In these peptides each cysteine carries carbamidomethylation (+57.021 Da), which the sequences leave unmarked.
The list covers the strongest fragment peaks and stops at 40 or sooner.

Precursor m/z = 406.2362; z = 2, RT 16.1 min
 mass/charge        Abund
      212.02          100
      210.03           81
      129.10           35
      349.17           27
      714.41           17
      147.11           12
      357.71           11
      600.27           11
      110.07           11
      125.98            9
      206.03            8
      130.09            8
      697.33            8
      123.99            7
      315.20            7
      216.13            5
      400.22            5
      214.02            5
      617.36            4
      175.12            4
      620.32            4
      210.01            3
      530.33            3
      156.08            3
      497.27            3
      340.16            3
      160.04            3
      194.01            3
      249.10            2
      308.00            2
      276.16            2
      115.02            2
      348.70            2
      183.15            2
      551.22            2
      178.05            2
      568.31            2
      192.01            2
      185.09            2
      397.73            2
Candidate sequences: {"PPSSKPAK": "fair", "PPSSAKPK": "speculative"}
Precursor neutral mass: 810.458 Da
Assigned peaks (top candidate): y1-H2O at 129.10; y1-NH3 at 130.09; y1 at 147.11; y3 at 315.20; y7-H2O^2+ at 348.70; y7^2+ at 357.71; b5 at 497.27; y5 at 530.33; y6 at 617.36; y7 at 714.41

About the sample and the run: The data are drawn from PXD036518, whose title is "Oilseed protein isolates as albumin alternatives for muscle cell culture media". Recorded for this sample: organism: Glycine max; material: soybean protein isolate; extract: alkaline extraction, acid precipitation, soluble at pH 7.2, ultrafiltration 3 kDa. The proteins were cleaved with trypsin. Peptides were fragmented with HCD and the spectra were recorded on Orbitrap Exploris 480.